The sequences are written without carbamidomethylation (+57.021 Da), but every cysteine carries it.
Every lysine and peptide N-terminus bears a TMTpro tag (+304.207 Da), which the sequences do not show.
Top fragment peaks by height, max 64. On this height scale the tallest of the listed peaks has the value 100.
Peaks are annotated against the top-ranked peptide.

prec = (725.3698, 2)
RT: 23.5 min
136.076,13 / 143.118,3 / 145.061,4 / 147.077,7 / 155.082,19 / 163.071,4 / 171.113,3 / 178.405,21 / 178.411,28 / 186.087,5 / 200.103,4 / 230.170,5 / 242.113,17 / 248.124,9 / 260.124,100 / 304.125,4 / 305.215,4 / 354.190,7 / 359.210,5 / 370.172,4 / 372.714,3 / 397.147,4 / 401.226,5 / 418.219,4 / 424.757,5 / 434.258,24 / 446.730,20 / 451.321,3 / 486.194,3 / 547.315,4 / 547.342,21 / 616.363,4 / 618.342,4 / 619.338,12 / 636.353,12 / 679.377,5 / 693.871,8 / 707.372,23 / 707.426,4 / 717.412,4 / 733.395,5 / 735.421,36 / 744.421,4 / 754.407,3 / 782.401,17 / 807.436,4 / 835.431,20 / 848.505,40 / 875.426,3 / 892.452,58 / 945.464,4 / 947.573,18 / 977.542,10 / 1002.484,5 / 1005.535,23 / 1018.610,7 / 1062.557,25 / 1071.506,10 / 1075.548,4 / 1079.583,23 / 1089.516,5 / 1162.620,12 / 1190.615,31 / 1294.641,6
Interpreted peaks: 143.118 = internal-GL-CO; 145.061 = y(2)-H2O; 155.082 = internal-PG; 163.071 = y(2); 171.113 = internal-GL; 186.087 = internal-QG; 242.113 = y(3)-H2O; 260.124 = y(3); 305.215 = whole tag; 370.172 = y(4)-H2O; 434.258 = b(1); 547.342 = b(2); 679.377 = a(3); 707.372 = b(3); 807.436 = a(4); 835.431 = b(4); 875.426 = b(5)-NH3; 892.452 = b(5); 977.542 = a(6); 1005.535 = b(6); 1062.557 = b(7); 1162.620 = a(8); 1190.615 = b(8)
Proposed sequence: ELCQGLGQPGS, 0.99
Monoisotopic mass: 1448.7254 Da
Precursor mass error: -0.3 ppm
Intensity explained: 52%
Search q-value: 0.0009
Species: Homo sapiens
Precursor neutral mass: 1448.725 Da
Specificity: one end was not made by the enzyme
Order taken from the database: G10-S11

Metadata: The sample originates from Homo sapiens. Sample details: strain: HCT116; material: cell lysate; extract: soluble fraction after 48-58 °C heat gradient; multiplexed treatments: water control, O-acetyl-ADP-ribose, ADP-ribose, nicotinamide, NAD, AMP (1 mM each). Digestion protease: trypsin. Fragment spectra were generated by HCD and measured on Orbitrap Fusion Lumos.